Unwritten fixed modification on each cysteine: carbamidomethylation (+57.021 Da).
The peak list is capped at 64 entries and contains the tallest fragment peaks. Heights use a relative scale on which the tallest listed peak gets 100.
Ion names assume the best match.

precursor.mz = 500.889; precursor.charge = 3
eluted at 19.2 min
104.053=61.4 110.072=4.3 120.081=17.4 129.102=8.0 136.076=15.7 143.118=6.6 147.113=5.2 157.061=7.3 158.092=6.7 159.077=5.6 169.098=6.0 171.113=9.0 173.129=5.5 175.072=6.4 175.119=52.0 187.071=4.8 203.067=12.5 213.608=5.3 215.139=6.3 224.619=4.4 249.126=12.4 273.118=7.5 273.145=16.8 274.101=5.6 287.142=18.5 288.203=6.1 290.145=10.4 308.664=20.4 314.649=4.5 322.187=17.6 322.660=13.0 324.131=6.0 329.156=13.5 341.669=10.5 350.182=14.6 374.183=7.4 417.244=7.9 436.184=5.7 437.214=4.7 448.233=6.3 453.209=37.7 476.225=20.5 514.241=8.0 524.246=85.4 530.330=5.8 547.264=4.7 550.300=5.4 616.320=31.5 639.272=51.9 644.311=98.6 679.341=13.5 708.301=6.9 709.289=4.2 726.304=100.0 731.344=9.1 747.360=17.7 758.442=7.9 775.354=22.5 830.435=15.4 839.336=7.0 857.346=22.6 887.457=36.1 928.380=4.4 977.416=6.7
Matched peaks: 175.119 is y1, 290.145 is y2, 453.209 is y3, 524.246 is y4, 639.272 is y5, 726.304 is y6, 857.346 is y7, 928.380 is y8, 329.156 is b3, 476.225 is b4, 287.142 is b5^2, 644.311 is b6, 322.660 is b6^2, 775.354 is b7, 977.416 is b9, 158.092 is y1-NH3, 273.118 is y2-NH3, 436.184 is y3-NH3, 839.336 is y7-H2O, 448.233 is a4, 616.320 is a6, 747.360 is a7, 159.077 is int DA-CO, 169.098 is int PA, 175.072 is int SD-CO, 187.071 is int DA, 203.067 is int SD, 274.101 is int SDA, 104.053 is immonium M, 120.081 is immonium F, 136.076 is immonium Y
Assignment: GDRFPAMSDAYDR
Confidence in the match: near certain
Mods: none; Formula: C63H93N19O22S; Theoretical neutral mass: 1499.6463 Da; Bonds covered: 10 of 12; Source protein: Purine nucleoside phosphorylase (PNP, P00491); Location: 156-168; Measured neutral mass: 1499.645 Da; Residues the ladder does not order: G1-R3

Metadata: This sample is of Homo sapiens origin. Sample conditions: run type: fraction series; strain: Hep3B; material: cells; health: hepatocellular carcinoma; method: Q Exactive, data-dependent LC-MS/MS; fraction: fraction 23. Fragmentation was done with HCD.